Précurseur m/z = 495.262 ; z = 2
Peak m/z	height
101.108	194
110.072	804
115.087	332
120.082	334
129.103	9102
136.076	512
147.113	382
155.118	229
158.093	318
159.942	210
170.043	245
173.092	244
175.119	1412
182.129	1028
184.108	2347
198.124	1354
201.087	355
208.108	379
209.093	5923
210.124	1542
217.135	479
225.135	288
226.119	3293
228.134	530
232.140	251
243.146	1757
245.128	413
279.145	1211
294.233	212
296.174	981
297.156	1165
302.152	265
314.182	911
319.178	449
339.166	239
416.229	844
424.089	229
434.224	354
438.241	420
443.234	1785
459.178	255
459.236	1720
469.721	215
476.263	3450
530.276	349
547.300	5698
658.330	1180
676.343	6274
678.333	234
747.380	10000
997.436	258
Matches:
- NKAEAPFGR: 99%
Elemental formula: C43H68N14O13; Monoisotopic mass: 988.5090 Da; Cleavages seen: 7 of 8
Peak labels:
- imm K, 101.108
- imm F, 120.082
- y1-NH3, 158.093
- int(AE-CO), 173.092
- y1, 175.119
- int(AE), 201.087
- int(PF-CO), 217.135
- b2-H2O, 225.135
- b2-NH3, 226.119
- y2, 232.140
- b2, 243.146
- int(PF), 245.128
- b3-H2O, 296.174
- b3-NH3, 297.156
- int(PFG), 302.152
- b3, 314.182
- y8^2, 438.241
- y4-NH3, 459.236
- y4, 476.263
- y5-NH3, 530.276
- y5, 547.300
- y6-H2O, 658.330
- y6, 676.343
- y7, 747.380

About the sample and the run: Species sampled: Neurospora crassa. Sample details: strain: FGSC 2489; genotype: wild type; medium: Vogel's salts, pre-grown on 2% sucrose; treatment: cellobiose; dose: 0.5%; time: 2 minute. Digestion of the proteins employed trypsin. Acquisition instrument: Q Exactive.